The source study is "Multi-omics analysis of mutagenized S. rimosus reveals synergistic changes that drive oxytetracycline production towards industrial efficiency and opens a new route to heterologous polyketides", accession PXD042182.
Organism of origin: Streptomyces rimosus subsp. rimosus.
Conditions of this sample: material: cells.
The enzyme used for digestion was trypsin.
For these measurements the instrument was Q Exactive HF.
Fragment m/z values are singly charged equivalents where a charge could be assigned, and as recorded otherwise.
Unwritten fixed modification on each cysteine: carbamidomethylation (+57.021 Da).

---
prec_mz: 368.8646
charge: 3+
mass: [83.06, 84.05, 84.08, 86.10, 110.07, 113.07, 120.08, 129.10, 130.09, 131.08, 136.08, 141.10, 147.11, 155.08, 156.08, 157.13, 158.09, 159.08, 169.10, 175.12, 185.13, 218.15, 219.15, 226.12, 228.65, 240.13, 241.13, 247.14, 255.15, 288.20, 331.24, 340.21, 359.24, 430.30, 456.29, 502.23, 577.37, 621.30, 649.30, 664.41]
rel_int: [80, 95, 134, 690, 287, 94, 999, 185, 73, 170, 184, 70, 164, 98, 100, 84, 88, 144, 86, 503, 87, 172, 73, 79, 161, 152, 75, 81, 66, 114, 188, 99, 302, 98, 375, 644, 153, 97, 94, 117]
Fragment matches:
175.12 y1
288.20 y2
359.24 y3
456.29 y4
228.65 y4^2
240.13 y6^3
502.23 b4
649.30 b5
158.09 y1-NH3
241.13 b2-NH3
621.30 a5
141.10 internal PA-CO
157.13 internal AL-CO
169.10 internal PA
185.13 internal AL
84.05 imm(E-H2O)
86.10 imm(L/I)
120.08 imm(F)
Sequence: TREDFPALR 99%
Formula: C48H77N15O15
Precursor mass error: -0.3 ppm
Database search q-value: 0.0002
From protein: 2-oxoglutaramate amidase (SRIMR7_20170, A0ABY3Z3Y0)
Position in protein: 245-253
Species: Streptomyces rimosus
Residues whose order the peaks leave open: T1-E3